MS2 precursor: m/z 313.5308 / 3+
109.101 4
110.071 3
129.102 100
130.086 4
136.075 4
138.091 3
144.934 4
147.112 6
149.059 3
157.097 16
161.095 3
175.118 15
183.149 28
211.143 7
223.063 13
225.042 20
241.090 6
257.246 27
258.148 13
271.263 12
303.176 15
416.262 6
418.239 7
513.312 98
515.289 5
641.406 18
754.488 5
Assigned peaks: 513.312 is y4, 641.406 is y5, 157.097 is a2, 175.118 is y1, 303.176 is y2, 416.262 is y3, 754.488 is y6
Candidates:
  SPIKPLQR (99%)
Modified residues: none; Calculated mass: 937.5709 Da; Explained intensity: 39%; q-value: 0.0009; Taxon: Vibrio cholerae; Residues whose order the peaks leave open: S1-P2

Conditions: The origin of the sample is Vibrio cholerae O1 biovar El Tor str. N16961. Conditions of this sample: material: cell lysate immunoprecipitate; genotype: wild type with empty vector control; treatment: anti-FLAG pull-down; medium: LB; time: mid-log phase. Proteins were proteolysed with trypsin. Peptides were fragmented with HCD and the spectra were recorded on Q Exactive Plus.